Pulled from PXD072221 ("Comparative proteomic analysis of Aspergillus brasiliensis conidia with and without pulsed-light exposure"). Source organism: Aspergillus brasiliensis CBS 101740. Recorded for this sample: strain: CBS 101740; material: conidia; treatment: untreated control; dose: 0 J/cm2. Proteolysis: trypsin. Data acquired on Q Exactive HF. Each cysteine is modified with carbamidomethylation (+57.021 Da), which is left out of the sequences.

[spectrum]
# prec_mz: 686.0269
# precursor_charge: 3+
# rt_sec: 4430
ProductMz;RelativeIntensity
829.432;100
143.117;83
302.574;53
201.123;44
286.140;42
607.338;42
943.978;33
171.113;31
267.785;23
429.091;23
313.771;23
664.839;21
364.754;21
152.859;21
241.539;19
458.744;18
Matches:
1. GIDISELDLNELDANRLR	0.90
Calculated monoisotopic mass: 2055.0596 Da; Mass error: -0.4 ppm; Backbone bonds with an ion: 4 of 17; Protein: Eukaryotic translation initiation factor 3 subunit A (TIF32, A0A1L9UTE8); Protein positions: 685-702; Species: Aspergillus brasiliensis; Measured neutral mass: 2055.059 Da; Order not fixed by the main ion series: G1-I2, S5-D8, L9-R18
Identified fragments: 143.117 -> a_2; 171.113 -> b_2; 201.123 -> internal-IS; 286.140 -> b_3; 607.338 -> y_10 2+; 829.432 -> y_14 2+